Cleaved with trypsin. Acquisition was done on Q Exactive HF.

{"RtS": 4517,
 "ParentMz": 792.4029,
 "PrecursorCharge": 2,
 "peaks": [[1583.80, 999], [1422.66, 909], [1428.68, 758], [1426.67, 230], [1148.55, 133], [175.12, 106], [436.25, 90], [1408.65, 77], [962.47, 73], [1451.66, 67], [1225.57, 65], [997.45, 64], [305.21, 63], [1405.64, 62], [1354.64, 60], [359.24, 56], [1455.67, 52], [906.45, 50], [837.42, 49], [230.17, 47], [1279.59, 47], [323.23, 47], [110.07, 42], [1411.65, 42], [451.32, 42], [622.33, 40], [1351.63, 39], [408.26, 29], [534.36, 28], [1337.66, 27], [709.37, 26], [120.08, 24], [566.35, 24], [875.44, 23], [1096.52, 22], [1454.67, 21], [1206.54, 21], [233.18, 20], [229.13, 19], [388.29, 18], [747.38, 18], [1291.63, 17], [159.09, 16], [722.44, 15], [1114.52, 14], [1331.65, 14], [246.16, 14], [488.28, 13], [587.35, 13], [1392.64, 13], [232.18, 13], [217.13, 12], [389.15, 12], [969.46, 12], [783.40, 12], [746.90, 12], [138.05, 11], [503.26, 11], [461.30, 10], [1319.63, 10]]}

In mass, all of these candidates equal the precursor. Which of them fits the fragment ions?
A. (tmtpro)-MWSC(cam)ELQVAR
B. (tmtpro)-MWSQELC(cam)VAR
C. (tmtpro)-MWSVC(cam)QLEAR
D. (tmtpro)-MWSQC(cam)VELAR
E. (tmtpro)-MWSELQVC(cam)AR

The answer is D. b and y ions with a match: 8 for A, 10 for B, 10 for C, 16 for D and 8 for E.

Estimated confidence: high
Annotation: imm(W) at 159.09, y_1 at 175.12, y_2-17 at 229.13, y_2 at 246.16, cleaved tag at 305.21, y_3 at 359.24, a_1 at 408.26, b_1 at 436.25, y_4 at 488.28, y_5 at 587.35, b_2 at 622.33, b_3 at 709.37, y_6 at 747.38, prec-18^2+ at 783.40, b_4 at 837.42, y_7 at 875.44, y_8 at 962.47, a_5 at 969.46, b_5 at 997.45, b_6 at 1096.52, y_9 at 1148.55, b_7 at 1225.57, prec at 1583.80